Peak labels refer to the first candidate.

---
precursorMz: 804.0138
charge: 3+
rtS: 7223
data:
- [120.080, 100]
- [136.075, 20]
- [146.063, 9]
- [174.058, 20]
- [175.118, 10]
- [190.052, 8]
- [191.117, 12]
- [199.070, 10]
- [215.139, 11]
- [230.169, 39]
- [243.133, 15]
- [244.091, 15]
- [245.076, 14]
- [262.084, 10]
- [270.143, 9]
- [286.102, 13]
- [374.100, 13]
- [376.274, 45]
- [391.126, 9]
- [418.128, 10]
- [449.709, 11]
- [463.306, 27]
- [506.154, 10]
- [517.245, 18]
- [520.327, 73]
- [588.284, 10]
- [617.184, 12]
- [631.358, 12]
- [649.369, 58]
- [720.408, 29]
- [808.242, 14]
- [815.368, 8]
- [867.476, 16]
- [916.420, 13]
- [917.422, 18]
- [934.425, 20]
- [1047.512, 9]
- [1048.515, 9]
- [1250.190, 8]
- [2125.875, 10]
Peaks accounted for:
m/z 376.27: y1
m/z 463.31: y2
m/z 520.33: y3
m/z 649.37: y4
m/z 720.41: y5
m/z 867.48: y6
m/z 174.06: b1
m/z 418.13: b3
m/z 808.24: b6
m/z 631.36: y4-18
m/z 146.06: a1
m/z 215.14: IE-28 internal
m/z 243.13: IE internal
m/z 244.09: NE internal
m/z 245.08: ED internal
m/z 262.08: M[Oxidation]N internal
m/z 391.13: M[Oxidation]NE internal
m/z 506.15: EDM[Oxidation]N internal
m/z 120.08: imm(F)
m/z 136.08: imm(Y)
m/z 230.17: intact tag
Putative peptide: [Acetyl]-MEDM[Oxidation]NEYSNIEEFAEGSK[TMT6plex] (98%)
Explained intensity: 71%; Cleavages seen: 9 of 17; Source protein: Heterogeneous nuclear ribonucleoprotein D-like (HNRNPDL, O14979); Residues: 120-137; Taxon: Homo sapiens; Precursor neutral mass: 2409.020 Da; Stretches of unproven order: E2-D3, M4-E6, Y7-E12

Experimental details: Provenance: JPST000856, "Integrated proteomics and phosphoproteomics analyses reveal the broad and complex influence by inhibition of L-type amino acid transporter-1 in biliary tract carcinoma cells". Biological source: Homo sapiens. Recorded for this sample: strain: KKU-213; material: biliary tract cancer cells; extract: whole proteome. Enzyme used for proteolysis: trypsin. The spectra were recorded on Q Exactive.